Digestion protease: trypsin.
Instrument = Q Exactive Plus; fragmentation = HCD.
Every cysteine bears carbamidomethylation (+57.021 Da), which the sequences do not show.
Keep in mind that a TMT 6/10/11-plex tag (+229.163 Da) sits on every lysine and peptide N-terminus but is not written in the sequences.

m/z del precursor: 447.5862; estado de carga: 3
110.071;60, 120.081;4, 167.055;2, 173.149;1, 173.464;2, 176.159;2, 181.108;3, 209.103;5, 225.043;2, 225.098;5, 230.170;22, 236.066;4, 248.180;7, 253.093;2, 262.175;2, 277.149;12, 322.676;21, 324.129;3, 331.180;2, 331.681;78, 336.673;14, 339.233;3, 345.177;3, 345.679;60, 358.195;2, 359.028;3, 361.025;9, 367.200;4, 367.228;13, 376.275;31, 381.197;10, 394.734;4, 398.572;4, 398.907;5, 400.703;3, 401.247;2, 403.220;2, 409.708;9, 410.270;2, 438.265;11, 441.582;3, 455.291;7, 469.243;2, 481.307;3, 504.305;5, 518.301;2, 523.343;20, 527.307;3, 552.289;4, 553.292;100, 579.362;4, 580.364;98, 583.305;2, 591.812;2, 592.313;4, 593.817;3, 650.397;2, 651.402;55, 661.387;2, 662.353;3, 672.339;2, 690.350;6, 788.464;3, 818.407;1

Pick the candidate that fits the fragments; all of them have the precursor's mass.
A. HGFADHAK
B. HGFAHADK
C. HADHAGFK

Final answer: C, HADHAGFK.

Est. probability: 99%
Explained peaks: 376.275 -> y1 +K | 523.343 -> y2 +F | 262.175 -> y2²⁺ | 580.364 -> y3 +G | 651.402 -> y4 +A | 788.464 -> y5 +H | 394.734 -> y5²⁺ | 367.228 -> b1 +H | 438.265 -> b2 +A | 553.292 -> b3 +D | 277.149 -> b3²⁺ | 690.350 -> b4 +H | 345.679 -> b4²⁺ | 381.197 -> b5²⁺ +A | 818.407 -> b6 +G | 409.708 -> b6²⁺ | 672.339 -> b4-H2O | 336.673 -> b4-H2O²⁺ | 400.703 -> b6-H2O²⁺ | 339.233 -> a1 | 410.270 -> a2 | 662.353 -> a4 | 441.582 -> parent-H2O³⁺ | 181.108 -> int HA-CO | 209.103 -> int HA | 225.098 -> int DH-CO | 253.093 -> int DH | 324.129 -> int ADH | 110.071 -> imm(H) | 120.081 -> imm(F) | 230.170 -> whole tag